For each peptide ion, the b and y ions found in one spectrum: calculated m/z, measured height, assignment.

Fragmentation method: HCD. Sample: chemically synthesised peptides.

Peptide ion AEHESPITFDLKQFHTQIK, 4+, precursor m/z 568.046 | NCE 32
147.11 16 y1
201.09 5 b2
260.20 14 y2
277.61 5 b5^2
313.68 2 y5^2
326.14 79 b6^2
338.15 17 b3
381.56 9 y9^3
382.68 1 b7^2
387.22 1 y6^2
388.26 6 y3
419.90 4 y10^3
433.21 14 b8^2
451.25 3 y7^2
467.19 18 b4
468.93 13 y11^3
489.30 29 y4
502.61 16 y12^3
515.30 21 y8^2
554.22 100 b5
571.84 48 y9^2
572.65 7 y14^3
601.66 1 y15^3
626.36 22 y5
627.98 1 b16^3
629.35 55 y10^2
651.27 36 b6
690.37 6 y17^3
702.89 60 y11^2
708.36 2 b18^3
733.38 5 y18^3
753.41 97 y12^2
764.36 36 b7
773.43 22 y6
809.95 5 y13^2
822.41 1 b14^2
858.48 3 y14^2
865.41 7 b8
901.49 27 y7
1029.58 11 y8
1127.50 3 b10
1142.67 3 y9
1257.69 4 y10

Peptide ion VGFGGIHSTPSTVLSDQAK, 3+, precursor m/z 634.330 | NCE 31
147.11 24 y1
157.10 26 b2
218.15 10 y2
346.21 6 y3
461.24 12 y4
523.28 22 y10^2
548.27 85 y5
571.29 6 b12^2
661.35 100 y6
685.85 13 y13^2
760.42 28 y7
799.41 19 y16^2
856.43 19 b9
861.47 17 y8
872.95 21 y17^2
901.46 61 y18^2
1045.55 23 y10
1141.56 15 b12
1233.63 8 y12

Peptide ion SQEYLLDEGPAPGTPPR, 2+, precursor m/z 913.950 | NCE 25
175.12 4 y1
216.10 28 b2
272.17 4 y2
345.14 34 b3
369.22 100 y3
470.27 6 y4
508.20 26 b4
527.29 3 y5
621.29 31 b5
624.35 85 y6
660.35 1 y13^2
695.38 2 y7
734.37 20 b6
741.88 3 y14^2
792.44 52 y8
806.40 3 y15^2
849.46 69 y9
978.50 26 y10
1035.46 12 b9
1093.53 70 y11
1132.52 1 b10
1203.55 15 b11
1206.61 53 y12
1300.61 1 b12
1319.70 25 y13
1357.63 1 b13
1458.67 13 b14
1482.76 10 y14
1611.80 6 y15

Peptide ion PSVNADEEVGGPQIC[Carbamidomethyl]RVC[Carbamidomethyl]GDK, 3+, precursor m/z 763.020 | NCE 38
147.11 72 y1
185.09 100 b2
469.24 24 b5
479.19 34 y4
616.80 27 y10^2
645.31 29 y11^2
673.82 34 y12^2
734.36 24 y6
894.39 51 y7
1007.48 23 y8
1135.53 17 y9
1232.59 31 y10
1346.63 88 y12
1445.70 22 y13

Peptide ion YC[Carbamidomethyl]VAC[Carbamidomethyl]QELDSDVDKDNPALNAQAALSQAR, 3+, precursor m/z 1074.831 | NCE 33
175.12 29 y1
324.10 100 b2
423.17 41 b3
461.25 27 y4
494.21 27 b4
574.33 19 y5
645.37 27 y6
716.40 44 y7
844.46 47 y8
915.50 41 y9
1029.54 74 y10
1042.52 16 y20^2
1142.63 38 y11
1213.66 20 y12
1310.72 49 y13
1400.66 18 y26^2
1424.76 29 y14
1539.79 13 y15

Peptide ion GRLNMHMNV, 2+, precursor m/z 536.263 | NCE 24
118.09 1 y1
214.13 1 b2
232.13 17 y2
327.21 1 b3
355.18 33 b6^2
363.17 15 y3
420.70 44 b7^2
441.26 2 b4
477.72 100 b8^2
500.23 9 y4
572.30 11 b5
631.27 2 y5
709.36 39 b6
840.40 24 b7
858.40 2 y7

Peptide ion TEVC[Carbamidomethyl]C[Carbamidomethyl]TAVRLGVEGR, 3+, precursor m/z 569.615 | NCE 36
175.12 14 y1
231.10 65 b2
232.14 32 y2
330.17 3 b3
361.18 2 y3
393.73 3 y7^2
443.27 3 y8^2
478.79 10 y9^2
517.27 10 y5
529.31 20 y10^2
609.32 44 y11^2
630.36 12 y6
689.34 99 y12^2
738.87 100 y13^2
803.40 10 y14^2

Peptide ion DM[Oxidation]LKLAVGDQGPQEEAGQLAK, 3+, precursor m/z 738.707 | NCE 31
147.11 37 y1
218.15 31 y2
263.07 49 b2
331.23 25 y3
376.15 15 b3
480.25 12 b9^2
516.31 51 y5
535.78 100 y10^2
564.29 45 y11^2
572.79 26 b11^2
587.35 56 y6
617.33 29 b5
628.32 15 y12^2
688.37 34 b6
716.39 59 y7
787.44 38 b7
845.44 64 y8
959.49 51 b9
973.49 17 y9
1070.55 57 y10
1087.55 17 b10
1127.57 52 y11
1144.57 34 b11

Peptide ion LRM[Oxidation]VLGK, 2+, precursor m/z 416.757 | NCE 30
147.11 48 y1
204.13 86 y2
258.65 2 b4^2
270.19 6 b2
317.22 22 y3
416.29 100 y4
516.30 22 b4
563.32 2 y5
629.38 17 b5
686.40 13 b6

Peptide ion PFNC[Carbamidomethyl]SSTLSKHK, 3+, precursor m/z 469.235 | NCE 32
147.11 82 y1
245.13 39 b2
284.17 100 y2
359.17 62 b3
444.25 22 y8^2
499.30 84 y4
519.20 30 b4
524.27 35 y9^2
581.29 41 y10^2
612.38 49 y5
654.82 36 y11^2
713.43 48 y6
800.46 35 y7
887.49 36 y8
1047.53 22 y9

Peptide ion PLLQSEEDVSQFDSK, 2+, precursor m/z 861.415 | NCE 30
147.11 8 y1
211.14 100 b2
234.14 26 y2
324.23 39 b3
349.17 14 y3
452.29 25 b4
496.24 23 y4
539.32 6 b5
624.30 10 y5
668.36 4 b6
699.80 3 y12^2
711.33 40 y6
756.35 4 y13^2
797.40 6 b7
810.40 15 y7
912.43 13 b8
925.43 15 y8
1011.50 6 b9
1054.47 18 y9
1098.53 3 b10
1183.51 15 y10
1226.59 2 b11
1270.54 55 y11
1373.66 1 b12
1398.60 23 y12
1488.69 3 b13
1511.69 24 y13
1624.77 4 y14

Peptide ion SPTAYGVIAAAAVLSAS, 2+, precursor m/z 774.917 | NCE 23
106.05 23 y1
264.12 41 y3
357.18 26 b4
377.20 41 y4
476.27 22 y5
520.24 28 b5
676.33 43 b7
760.42 68 y9
931.49 36 b10
1002.53 43 b11
1073.56 100 b12
1172.63 66 b13
1285.72 22 b14

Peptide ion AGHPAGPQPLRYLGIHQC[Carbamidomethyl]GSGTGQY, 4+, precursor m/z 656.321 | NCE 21
129.07 2 b2
182.08 49 y1
266.12 10 b3
310.14 3 y2
358.68 2 b8^2
367.16 2 y3
468.21 1 y4
491.24 1 b6
636.31 4 y17^3
671.01 1 b19^3
679.87 1 b13^2
700.02 4 b20^3
719.03 10 b21^3
752.71 49 b22^3
754.04 4 y21^3
764.92 1 b15^2
771.72 38 b23^3
786.39 2 y22^3
814.40 100 b24^3
833.45 2 b16^2
897.48 1 b17^2
953.97 2 y17^2
1157.07 2 b23^2

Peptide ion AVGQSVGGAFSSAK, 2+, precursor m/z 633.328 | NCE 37
147.11 16 y1
171.11 43 b2
218.15 10 y2
228.13 9 b3
305.18 18 y3
356.19 5 b4
392.21 31 y4
443.22 5 b5
539.28 23 y5
610.32 10 y6
667.34 22 y7
724.36 100 y8
823.43 33 y9
910.46 58 y10
1038.52 2 y11
1095.54 28 y12